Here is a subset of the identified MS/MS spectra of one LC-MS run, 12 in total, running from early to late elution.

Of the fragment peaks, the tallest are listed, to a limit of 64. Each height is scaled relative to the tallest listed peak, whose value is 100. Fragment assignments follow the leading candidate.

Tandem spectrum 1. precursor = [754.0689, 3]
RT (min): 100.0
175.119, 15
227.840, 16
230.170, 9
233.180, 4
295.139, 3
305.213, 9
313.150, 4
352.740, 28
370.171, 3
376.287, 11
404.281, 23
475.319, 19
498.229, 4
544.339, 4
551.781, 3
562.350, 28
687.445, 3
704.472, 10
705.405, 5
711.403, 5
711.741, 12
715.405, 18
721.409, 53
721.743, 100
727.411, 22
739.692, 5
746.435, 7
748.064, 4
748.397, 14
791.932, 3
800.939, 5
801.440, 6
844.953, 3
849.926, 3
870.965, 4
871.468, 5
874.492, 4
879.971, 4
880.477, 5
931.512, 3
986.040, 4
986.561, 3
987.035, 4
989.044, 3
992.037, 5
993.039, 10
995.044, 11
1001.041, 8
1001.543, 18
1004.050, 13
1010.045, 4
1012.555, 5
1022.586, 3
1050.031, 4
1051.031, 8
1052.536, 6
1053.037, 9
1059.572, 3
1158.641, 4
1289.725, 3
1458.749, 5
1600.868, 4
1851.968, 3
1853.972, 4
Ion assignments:
  175.119 y1
  295.139 PSQ-H2O internal
  305.213 tag ion
  313.150 PSQ internal
  352.740 y3++
  370.171 PSQG internal
  376.287 a1
  404.281 b1
  475.319 b2
  498.229 PSQGQ internal
  544.339 b3-H2O
  551.781 y7++
  562.350 b3
  687.445 y3-NH3
  704.472 y3
  721.409 p-H3PO4+++
  721.743 p-H3PO4+++ isotope
  746.435 b5
  748.064 p-H2O+++
  748.397 p-NH3+++
  800.939 y13-H3PO4++
  801.440 y13-H3PO4++ isotope
  849.926 y13++
  871.468 y4
  874.492 b6
  879.971 y15-H3PO4++
  880.477 y15-H3PO4++ isotope
  931.512 b7
  1059.572 b8
  1158.641 b9
  1458.749 b13-H3PO4
  1600.868 y13-H3PO4
Top hit: (tmtpro)-VASPSQGQVGSSS(ph)PK(tmtpro)R
Confidence: 0.95
Not ruled out: none
Mass error: -0.9 ppm | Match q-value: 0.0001 | Order taken from the database: P4-S5, G10-S12, P14-K15

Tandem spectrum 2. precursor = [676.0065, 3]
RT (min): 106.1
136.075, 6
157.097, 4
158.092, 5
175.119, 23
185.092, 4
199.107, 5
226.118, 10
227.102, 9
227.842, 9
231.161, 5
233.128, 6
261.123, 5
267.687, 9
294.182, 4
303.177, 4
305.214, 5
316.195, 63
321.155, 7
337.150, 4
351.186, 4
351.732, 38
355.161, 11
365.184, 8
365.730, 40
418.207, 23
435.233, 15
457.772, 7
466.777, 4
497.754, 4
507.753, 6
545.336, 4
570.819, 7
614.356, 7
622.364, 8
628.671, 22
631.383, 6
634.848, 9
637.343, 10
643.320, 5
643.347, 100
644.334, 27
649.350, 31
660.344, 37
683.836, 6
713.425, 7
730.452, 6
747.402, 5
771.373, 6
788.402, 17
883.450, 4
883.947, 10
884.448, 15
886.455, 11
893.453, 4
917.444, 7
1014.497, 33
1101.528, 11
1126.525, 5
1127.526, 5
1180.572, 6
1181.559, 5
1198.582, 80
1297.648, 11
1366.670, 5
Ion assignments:
  136.075 immonium Y
  157.097 PS-CO internal
  158.092 y1-NH3
  175.119 y1
  185.092 PS internal
  199.107 PE-CO internal
  226.118 QP internal
  227.102 PE internal
  231.161 b1++
  233.128 PY-CO internal
  261.123 PY internal
  305.214 tag ion
  316.195 b3-H3PO4++
  321.155 y2-NH3
  337.150 PEQ-H2O internal
  355.161 PEQ internal
  365.184 b3++
  365.730 b4-H3PO4++
  418.207 y3-NH3
  435.233 y3
  457.772 b6-H3PO4++
  497.754 b6-H2O++
  507.753 y8++
  545.336 b2-NH3
  570.819 b8-H3PO4++
  631.383 b3-H3PO4
  634.848 b9-H3PO4++
  643.320 y5-NH3
  643.347 p-H3PO4+++
  660.344 y5
  683.836 b9++
  730.452 b4-H3PO4
  747.402 b11-H3PO4++
  771.373 y6-NH3
  788.402 y6
  917.444 y7
  1014.497 y8
  1101.528 y9
  1180.572 y10-H2O
  1181.559 y10-NH3
  1198.582 y10
  1297.648 y11
  1366.670 b9
Top hit: (tmtpro)-RTS(ph)VPSPEQPQPYR
Confidence: 0.95
Not ruled out: none
Mass error: -1.4 ppm | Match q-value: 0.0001 | Order taken from the database: T2-S3, P10-Q11, P12-Y13

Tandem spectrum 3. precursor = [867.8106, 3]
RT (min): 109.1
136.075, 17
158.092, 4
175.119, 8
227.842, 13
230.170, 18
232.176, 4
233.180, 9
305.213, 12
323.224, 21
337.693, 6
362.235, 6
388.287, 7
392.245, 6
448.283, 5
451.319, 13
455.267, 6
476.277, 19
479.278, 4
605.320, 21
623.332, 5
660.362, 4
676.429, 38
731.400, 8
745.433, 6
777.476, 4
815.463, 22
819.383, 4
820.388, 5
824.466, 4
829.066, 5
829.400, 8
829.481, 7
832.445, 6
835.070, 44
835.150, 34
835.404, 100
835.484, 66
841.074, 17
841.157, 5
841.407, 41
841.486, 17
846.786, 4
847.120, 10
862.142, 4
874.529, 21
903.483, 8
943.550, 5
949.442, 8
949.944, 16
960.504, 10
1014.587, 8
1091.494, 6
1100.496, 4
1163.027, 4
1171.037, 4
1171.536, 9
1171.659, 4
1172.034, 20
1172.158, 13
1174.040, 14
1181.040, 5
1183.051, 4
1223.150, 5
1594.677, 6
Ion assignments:
  305.213 tag ion
  362.235 b1
  448.283 a2
  451.319 y1
  476.277 b2
  660.362 b4
  676.429 y3
  731.400 b5
  745.433 b10++
  777.476 y4
  815.463 b12-H3PO4++
  832.445 b6
  835.150 p-H3PO4+++
  835.484 p-H3PO4+++ isotope
  862.142 p-NH3+++
  874.529 y5
  903.483 b7
  943.550 y6-H3PO4
  960.504 b8
  1014.587 y7-H3PO4
Top hit: (tmtpro)-GNPSATAGPK(tmtpro)AS(ph)PTPQK(tmtpro)
Confidence: 0.99
Not ruled out: none
Mass error: -1.7 ppm | Order taken from the database: P3-S4, P9-K10, A11-S12, P15-Q16

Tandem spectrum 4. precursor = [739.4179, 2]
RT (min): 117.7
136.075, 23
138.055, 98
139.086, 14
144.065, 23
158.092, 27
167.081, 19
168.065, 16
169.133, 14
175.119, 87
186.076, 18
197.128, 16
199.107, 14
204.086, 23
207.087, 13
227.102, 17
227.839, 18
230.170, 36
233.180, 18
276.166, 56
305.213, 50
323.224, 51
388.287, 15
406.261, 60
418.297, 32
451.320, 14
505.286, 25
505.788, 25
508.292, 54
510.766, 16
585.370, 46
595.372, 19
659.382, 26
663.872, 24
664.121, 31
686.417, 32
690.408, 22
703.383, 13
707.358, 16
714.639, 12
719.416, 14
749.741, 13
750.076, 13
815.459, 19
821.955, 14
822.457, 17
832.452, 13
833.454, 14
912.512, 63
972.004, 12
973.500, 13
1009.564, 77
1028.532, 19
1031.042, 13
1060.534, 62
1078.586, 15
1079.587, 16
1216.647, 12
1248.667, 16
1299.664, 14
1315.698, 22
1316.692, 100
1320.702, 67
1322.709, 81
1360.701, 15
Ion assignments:
  158.092 y1-NH3
  175.119 y1
  305.213 tag ion
  418.297 b1
  659.382 y6
  690.408 b4
  973.500 y9
  1060.534 y10
Top hit: (tmtpro)-ISANENSLAVR
Confidence: 0.90
Not ruled out: none
Mass error: -0.6 ppm | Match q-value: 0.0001 | Order taken from the database: A3-N4, N6-V10

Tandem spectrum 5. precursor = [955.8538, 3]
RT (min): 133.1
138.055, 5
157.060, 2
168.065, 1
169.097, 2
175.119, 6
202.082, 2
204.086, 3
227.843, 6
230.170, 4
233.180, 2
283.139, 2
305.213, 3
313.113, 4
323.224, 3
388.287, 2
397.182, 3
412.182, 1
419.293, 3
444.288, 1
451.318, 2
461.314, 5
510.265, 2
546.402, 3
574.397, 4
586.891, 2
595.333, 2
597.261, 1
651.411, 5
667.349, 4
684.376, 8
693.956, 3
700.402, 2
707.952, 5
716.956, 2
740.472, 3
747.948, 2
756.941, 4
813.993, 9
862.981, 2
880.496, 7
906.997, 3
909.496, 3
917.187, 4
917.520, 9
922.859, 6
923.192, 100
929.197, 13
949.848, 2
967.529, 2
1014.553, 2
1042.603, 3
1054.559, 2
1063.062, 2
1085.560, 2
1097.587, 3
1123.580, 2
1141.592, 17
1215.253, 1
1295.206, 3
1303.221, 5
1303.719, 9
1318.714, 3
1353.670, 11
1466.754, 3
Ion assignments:
  169.097 PA internal
  175.119 y1
  283.139 PAN internal
  305.213 tag ion
  397.182 PANN internal
  461.314 b1
  510.265 PANNI internal
  546.402 a2
  574.397 b2
  586.891 b5-H3PO4++
  651.411 b6-H3PO4++
  667.349 y6-NH3
  684.376 y6
  700.402 b6++
  707.952 b7-H3PO4++
  740.472 b4-H3PO4
  756.941 b7++
  813.993 b9-H3PO4++
  862.981 b9++
  880.496 y8
  923.192 p-H3PO4+++
  949.848 p-H2O+++
  967.529 y9
  1014.553 y16++
  1042.603 b14-H3PO4++
  1054.559 y10
  1097.587 y18-H3PO4++
  1123.580 y11-H2O
  1141.592 y11
  1353.670 y13
  1466.754 y14
Top hit: (tmtpro)-RLPS(ph)K(tmtpro)ELPDSSSPVPANNIR
Confidence: 0.99
Not ruled out: none
Mass error: -0.4 ppm | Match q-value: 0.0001 | Order taken from the database: P3-S4, K5-E6, P8-D9, P13-V14, P15-I19

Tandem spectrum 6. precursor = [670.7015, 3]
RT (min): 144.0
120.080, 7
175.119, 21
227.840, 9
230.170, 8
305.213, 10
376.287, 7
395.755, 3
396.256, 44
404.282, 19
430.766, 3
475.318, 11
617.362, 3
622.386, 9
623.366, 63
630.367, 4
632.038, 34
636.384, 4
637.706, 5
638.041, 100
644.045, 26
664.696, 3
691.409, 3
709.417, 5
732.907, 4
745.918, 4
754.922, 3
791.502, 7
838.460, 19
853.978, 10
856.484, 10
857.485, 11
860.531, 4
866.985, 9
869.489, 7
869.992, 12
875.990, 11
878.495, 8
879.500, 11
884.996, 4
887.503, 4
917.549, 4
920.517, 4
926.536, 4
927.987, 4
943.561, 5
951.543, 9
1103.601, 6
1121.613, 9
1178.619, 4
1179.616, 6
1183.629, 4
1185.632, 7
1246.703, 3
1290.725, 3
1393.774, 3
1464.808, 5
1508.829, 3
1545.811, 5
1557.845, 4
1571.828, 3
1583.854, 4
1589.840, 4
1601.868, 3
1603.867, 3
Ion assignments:
  120.080 immonium F
  175.119 y1
  305.213 tag ion
  376.287 a1
  396.256 y4++
  404.282 b1
  430.766 y5-H3PO4++
  475.318 b2
  622.386 b3
  638.041 p-H3PO4+++
  664.696 p-H2O+++
  691.409 b4-H2O
  709.417 b4
  754.922 y11-H3PO4++
  791.502 y4
  838.460 b5
  860.531 y5-H3PO4
  951.543 b6
  1121.613 b8-H3PO4
  1290.725 y9-H3PO4
  1508.829 y11-H3PO4
Top hit: (tmtpro)-VAFSEITS(ph)PSK(tmtpro)R
Confidence: 0.99
Not ruled out: none
Mass error: -0.9 ppm | Order taken from the database: T7-S8, P9-K11

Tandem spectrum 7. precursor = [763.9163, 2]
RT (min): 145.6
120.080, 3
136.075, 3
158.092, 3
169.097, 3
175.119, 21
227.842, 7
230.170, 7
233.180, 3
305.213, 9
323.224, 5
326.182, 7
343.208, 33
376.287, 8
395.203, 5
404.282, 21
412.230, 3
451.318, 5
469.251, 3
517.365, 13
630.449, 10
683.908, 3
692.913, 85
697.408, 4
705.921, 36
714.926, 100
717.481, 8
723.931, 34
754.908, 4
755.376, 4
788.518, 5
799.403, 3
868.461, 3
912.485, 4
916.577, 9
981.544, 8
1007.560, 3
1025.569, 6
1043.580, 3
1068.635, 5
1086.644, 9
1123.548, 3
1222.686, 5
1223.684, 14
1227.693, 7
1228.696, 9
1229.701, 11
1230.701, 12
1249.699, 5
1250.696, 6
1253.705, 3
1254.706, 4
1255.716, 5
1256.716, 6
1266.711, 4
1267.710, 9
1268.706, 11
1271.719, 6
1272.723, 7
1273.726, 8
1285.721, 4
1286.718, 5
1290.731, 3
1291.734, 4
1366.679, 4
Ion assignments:
  158.092 y1-NH3
  169.097 PA internal
  175.119 y1
  305.213 tag ion
  326.182 y3-NH3
  343.208 y3
  376.287 a1
  404.282 b1
  412.230 y4-H3PO4
  517.365 b2
  630.449 b3
  714.926 p-H3PO4++
  717.481 b4
  754.908 p-H2O++
  788.518 b5
  799.403 y8-H3PO4
  912.485 y9-H3PO4
  916.577 b6
  1025.569 y10-H3PO4
  1086.644 b8-H3PO4
  1123.548 y10
Top hit: (tmtpro)-VLLSAQTS(ph)PAR
Confidence: 0.95
Not ruled out: none
Mass error: -0.6 ppm | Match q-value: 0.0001 | Order taken from the database: T7-S8, P9-A10

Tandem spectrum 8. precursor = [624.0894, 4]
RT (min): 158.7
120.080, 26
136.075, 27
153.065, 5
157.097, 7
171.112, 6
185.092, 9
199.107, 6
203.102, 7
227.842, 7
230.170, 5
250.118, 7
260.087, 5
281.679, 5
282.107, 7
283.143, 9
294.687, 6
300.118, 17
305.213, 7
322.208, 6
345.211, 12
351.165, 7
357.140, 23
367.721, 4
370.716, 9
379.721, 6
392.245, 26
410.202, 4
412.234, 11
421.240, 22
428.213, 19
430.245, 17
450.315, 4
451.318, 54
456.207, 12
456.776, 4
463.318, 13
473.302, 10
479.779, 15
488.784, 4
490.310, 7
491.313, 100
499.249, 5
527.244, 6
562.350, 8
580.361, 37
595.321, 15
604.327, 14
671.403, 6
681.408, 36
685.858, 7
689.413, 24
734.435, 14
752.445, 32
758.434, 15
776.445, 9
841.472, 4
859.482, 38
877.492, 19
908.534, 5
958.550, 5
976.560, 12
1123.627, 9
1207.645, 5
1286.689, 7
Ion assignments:
  120.080 immonium F
  136.075 immonium Y
  157.097 GV internal
  171.112 VA internal
  185.092 PS internal
  199.107 PT internal
  260.087 SDG internal
  281.679 y2-H2O++
  282.107 PSD-H2O internal
  300.118 PSD internal
  305.213 tag ion
  357.140 PSDG internal
  367.721 y4-H2O++
  392.245 b1
  451.318 y1
  456.207 PSDGV internal
  463.318 a2
  473.302 b2-H2O
  491.313 b2
  527.244 PSDGVA internal
  562.350 y2-H2O
  580.361 y2
  595.321 y9-H2O++
  604.327 y9++
  671.403 b4-H2O
  681.408 y3
  685.858 y10++
  689.413 b4
  734.435 y4-H2O
  752.445 y4
  758.434 b5-H2O
  776.445 b5
  859.482 b6-H2O
  877.492 b6
  908.534 y6
  958.550 b7-H2O
  976.560 b7
  1123.627 b8
  1207.645 y9
  1286.689 b9
Top hit: (tmtpro)-SVPTSTVFYPSDGVATEK(tmtpro)
Confidence: 0.99
Not ruled out: none
Mass error: -0.4 ppm | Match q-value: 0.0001 | Order taken from the database: P3-T4, P10-D12, G13-V14

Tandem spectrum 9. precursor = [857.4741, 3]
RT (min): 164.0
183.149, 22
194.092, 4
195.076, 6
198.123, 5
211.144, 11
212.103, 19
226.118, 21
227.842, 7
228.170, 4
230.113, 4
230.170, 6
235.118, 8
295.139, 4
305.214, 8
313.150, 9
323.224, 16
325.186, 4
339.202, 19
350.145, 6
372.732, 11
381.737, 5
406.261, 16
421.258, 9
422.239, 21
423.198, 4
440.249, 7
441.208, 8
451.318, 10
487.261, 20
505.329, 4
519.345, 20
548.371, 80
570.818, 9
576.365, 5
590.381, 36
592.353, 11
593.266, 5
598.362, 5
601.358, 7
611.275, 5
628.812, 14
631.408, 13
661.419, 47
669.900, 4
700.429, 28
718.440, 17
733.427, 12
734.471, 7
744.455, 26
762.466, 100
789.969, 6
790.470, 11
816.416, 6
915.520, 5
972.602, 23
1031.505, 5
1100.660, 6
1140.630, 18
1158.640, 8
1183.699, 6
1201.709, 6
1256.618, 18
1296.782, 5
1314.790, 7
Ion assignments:
  183.149 PI-CO internal
  198.123 PQ-CO internal
  211.144 PI internal
  212.103 QT-H2O internal
  226.118 PQ internal
  230.113 QT internal
  295.139 PQS-H2O internal
  305.214 tag ion
  313.150 PQS internal
  339.202 PIQ internal
  406.261 b1
  440.249 TPIQ internal
  441.208 PQSQ internal
  451.318 y1
  519.345 b2
  548.371 y2
  590.381 b3
  628.812 y8++
  631.408 y3-H3PO4
  661.419 b4
  718.440 y4-H3PO4
  734.471 a5
  744.455 b5-H2O
  762.466 b5
  816.416 y4
  972.602 b7
  1031.505 y6
  1100.660 b8
  1158.640 y8-H3PO4
  1183.699 b9-H2O
  1201.709 b9
  1256.618 y8
  1296.782 b10-H2O
  1314.790 b10
Top hit: (tmtpro)-TIAATPIQTLPQSQST(ph)PK(tmtpro)
Confidence: 0.95
Not ruled out: none
Mass error: -0.3 ppm | Order taken from the database: P6-I7, P11-Q12, S13-Q14, S15-T16

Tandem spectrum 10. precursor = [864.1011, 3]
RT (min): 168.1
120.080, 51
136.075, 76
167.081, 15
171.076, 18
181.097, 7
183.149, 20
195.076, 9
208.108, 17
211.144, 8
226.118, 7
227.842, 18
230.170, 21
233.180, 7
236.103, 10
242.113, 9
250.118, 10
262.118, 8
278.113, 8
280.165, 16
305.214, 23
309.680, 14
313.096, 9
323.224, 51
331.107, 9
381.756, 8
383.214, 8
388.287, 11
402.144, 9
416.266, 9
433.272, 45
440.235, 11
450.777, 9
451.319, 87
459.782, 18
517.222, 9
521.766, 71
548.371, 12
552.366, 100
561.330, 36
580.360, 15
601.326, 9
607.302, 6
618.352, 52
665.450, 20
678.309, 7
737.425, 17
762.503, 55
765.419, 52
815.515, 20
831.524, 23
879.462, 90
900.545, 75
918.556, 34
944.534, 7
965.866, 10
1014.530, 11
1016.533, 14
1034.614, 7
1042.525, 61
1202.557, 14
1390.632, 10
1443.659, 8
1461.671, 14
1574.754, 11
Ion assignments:
  120.080 immonium F
  136.075 immonium Y
  183.149 PL-CO internal
  211.144 PL internal
  250.118 NY-CO internal
  262.118 FN internal
  278.113 NY internal
  305.214 tag ion
  381.756 y4++
  416.266 y5-H3PO4++
  433.272 b1
  451.319 y1
  459.782 y6-H3PO4++
  552.366 y2
  561.330 b2
  601.326 b3-NH3
  618.352 b3
  665.450 y3
  737.425 a4
  762.503 y4
  765.419 b4
  831.524 y5-H3PO4
  879.462 b5
  918.556 y6-H3PO4
  1014.530 a6
  1016.533 y6
  1042.525 b6
  1202.557 b7
  1390.632 b9
  1443.659 b10-H2O
  1461.671 b10
  1574.754 b11
Top hit: (tmtpro)-QQGFNYC(cam)TSAISS(ph)PLTK(tmtpro)
Confidence: 0.98
Not ruled out: none
Mass error: +0.7 ppm | Order taken from the database: T8-S9, S12-S13

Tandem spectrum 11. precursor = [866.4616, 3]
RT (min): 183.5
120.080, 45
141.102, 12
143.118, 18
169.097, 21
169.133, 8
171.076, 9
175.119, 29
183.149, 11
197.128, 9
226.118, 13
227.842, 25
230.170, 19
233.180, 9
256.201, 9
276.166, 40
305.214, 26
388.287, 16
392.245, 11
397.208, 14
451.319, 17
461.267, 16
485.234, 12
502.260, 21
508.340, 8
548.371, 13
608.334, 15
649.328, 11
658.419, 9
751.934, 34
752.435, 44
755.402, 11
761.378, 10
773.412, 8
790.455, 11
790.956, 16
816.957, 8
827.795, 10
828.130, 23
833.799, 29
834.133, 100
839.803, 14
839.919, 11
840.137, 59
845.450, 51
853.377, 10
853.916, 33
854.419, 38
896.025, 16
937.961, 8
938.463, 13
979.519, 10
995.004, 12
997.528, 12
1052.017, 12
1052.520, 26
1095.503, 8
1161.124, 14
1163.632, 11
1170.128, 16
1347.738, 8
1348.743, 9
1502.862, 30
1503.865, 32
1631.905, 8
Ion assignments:
  120.080 immonium F
  175.119 y1
  276.166 y2
  305.214 tag ion
  392.245 b1
  461.267 b2-H3PO4
  485.234 y4-NH3
  502.260 y4
  608.334 b3-H3PO4
  649.328 y5
  658.419 PQK(tmtpro) internal
  751.934 y10++
  752.435 y10++ isotope
  755.402 b4-H3PO4
  833.799 p-H3PO4+++
  845.450 y7
  853.377 b4
  997.528 b6-H3PO4
  1095.503 b6
  1502.862 y10
  1503.865 y10 isotope
  1631.905 y11
Top hit: (tmtpro)-SS(ph)FFIEPQK(tmtpro)PVFPETR
Confidence: 0.98
Not ruled out: none
Mass error: +1.6 ppm | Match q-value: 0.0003 | Order taken from the database: S2-F4, P7-K9, P10-V11, P13-E14

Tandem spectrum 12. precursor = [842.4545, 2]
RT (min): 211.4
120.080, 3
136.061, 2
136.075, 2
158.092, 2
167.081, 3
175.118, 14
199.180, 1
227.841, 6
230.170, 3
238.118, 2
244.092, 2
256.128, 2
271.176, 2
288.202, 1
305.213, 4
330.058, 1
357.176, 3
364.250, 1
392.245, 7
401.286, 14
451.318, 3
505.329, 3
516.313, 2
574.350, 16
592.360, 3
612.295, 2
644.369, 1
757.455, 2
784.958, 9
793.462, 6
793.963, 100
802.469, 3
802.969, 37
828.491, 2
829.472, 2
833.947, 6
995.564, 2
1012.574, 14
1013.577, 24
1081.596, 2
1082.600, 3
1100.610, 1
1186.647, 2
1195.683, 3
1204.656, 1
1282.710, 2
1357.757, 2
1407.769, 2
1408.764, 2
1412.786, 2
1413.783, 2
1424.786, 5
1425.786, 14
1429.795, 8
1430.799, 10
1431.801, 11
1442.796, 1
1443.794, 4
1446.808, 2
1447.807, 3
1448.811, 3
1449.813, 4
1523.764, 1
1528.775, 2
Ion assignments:
  158.092 y1-NH3
  175.118 y1
  238.118 PSA-H2O internal
  256.128 PSA internal
  271.176 y2-NH3
  288.202 y2
  305.213 tag ion
  357.176 LQD internal
  364.250 a1
  392.245 b1
  401.286 y3
  505.329 b2
  516.313 y4
  574.350 b3-H3PO4
  612.295 PSALQD internal
  644.369 y5
  757.455 y6
  793.462 p-H3PO4++
  828.491 y7
  829.472 b6-H3PO4
  1012.574 y9
  1081.596 y10-H3PO4
Top hit: (tmtpro)-SIS(ph)PSALQDLLR
Confidence: 0.98
Not ruled out: none
Mass error: +0.9 ppm | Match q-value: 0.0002 | Order taken from the database: P4-S5

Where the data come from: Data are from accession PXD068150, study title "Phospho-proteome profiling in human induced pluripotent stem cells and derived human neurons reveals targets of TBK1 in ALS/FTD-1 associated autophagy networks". This sample is of Homo sapiens origin. Cell pellets lysed in guanidine HCl, reduced, alkylated, LysC/trypsin digested, TMTpro 18-plex labelled and pooled; TiO2 phosphopeptide enrichment with flow-through kept; high-pH reversed-phase fractionation; Orbitrap LC-MS/MS with HCD MS2. Experimental condition: method: TMTpro 18-plex, Orbitrap HCD MS2. Protease for the digest: trypsin. The fragments were produced by HCD.